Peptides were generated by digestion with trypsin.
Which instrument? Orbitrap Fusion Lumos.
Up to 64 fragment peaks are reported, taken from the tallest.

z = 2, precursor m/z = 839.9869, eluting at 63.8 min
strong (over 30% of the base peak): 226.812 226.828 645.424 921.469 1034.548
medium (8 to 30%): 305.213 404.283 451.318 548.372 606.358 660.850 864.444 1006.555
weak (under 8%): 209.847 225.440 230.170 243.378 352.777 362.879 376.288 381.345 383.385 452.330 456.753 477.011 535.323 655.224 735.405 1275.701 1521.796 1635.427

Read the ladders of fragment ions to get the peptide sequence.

Precursor: m/z 839.9869; charge: 2+; neutral mass: 1677.959 Da.

We read the y series from the C-terminus, starting from water plus a proton (19.018):
y1 451.318: +432.300 = K(+304.21)
y2 548.372: +97.054 = P
y3 645.424: +97.052 = P
y ion 1275.701: +630.277 = a stretch of undetermined residues
Subtracting the last y ion from MH+: 403.27 = V with the terminal +304.21

Take a proton (1.007) as the start and read the b series from the N-terminus:
b1 404.283: +403.276 = V with the terminal +304.21
b2 535.323: +131.040 = M
b3 606.358: +71.035 = A
b4 735.405: +129.047 = E
b5 864.444: +129.039 = E
b6 921.469: +57.025 = G
b7 1034.548: +113.079 = L/I
Subtracting water and the last b ion from MH+: 626.41 = a stretch of undetermined residues

The spectrum is assigned to [+304.2071]-VMAEEGLPPK[+304.2071], calculated mass 1677.962 Da. The ladders do not distinguish L from I.

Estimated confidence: 99%
Peak assignments: 305.21: tag ion | 376.29: a1 | 404.28: b1 | 451.32: y1 | 535.32: b2 | 548.37: y2 | 606.36: b3 | 645.42: y3 | 735.41: b4 | 864.44: b5 | 921.47: b6 | 1006.56: a7 | 1034.55: b7 | 1275.70: y9